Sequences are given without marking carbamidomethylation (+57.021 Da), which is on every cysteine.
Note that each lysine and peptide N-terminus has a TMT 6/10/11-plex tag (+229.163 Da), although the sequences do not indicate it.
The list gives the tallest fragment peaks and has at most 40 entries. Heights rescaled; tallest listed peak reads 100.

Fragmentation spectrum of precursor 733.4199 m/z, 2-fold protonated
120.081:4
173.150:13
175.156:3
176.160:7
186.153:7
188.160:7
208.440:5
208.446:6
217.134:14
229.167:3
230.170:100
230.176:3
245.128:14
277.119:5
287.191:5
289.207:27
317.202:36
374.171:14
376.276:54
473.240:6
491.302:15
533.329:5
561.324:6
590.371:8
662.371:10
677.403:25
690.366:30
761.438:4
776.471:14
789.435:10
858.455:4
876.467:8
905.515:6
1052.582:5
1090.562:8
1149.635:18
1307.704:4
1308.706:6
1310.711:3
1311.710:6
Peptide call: SPFEVSVDK
Match confidence: firm, 99%
Monoisotopic mass: 1464.8230 Da; Bond coverage: 8 of 8; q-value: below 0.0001; From protein: Filamin-B (FLNB, O75369); Observed mass: 1464.825 Da; Residues whose order the peaks leave open: none
Assigned peaks: imm(F) 120.081 | int PF-CO 217.134 | tag ion 230.170 | int PF 245.128 | int FE 277.119 | a1 289.207 | b1 317.202 | int PFE 374.171 | y1 376.276 | int PFEV 473.240 | y2 491.302 | a3 533.329 | b3 561.324 | y3 590.371 | a4 662.371 | y4 677.403 | b4 690.366 | a5 761.438 | y5 776.471 | b5 789.435 | b6-H2O 858.455 | b6 876.467 | y6 905.515 | y7 1052.582 | b8 1090.562 | y8 1149.635

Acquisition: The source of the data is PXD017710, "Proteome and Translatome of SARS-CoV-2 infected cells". The sample material stems from Homo sapiens. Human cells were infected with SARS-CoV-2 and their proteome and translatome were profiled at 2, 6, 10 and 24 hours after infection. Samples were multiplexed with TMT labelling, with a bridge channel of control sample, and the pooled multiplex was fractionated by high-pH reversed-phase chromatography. Conditions of this sample: run type: fraction series; material: cells; fraction: 4. Protease for the digest: trypsin. Acquisition: HCD on Q Exactive HF.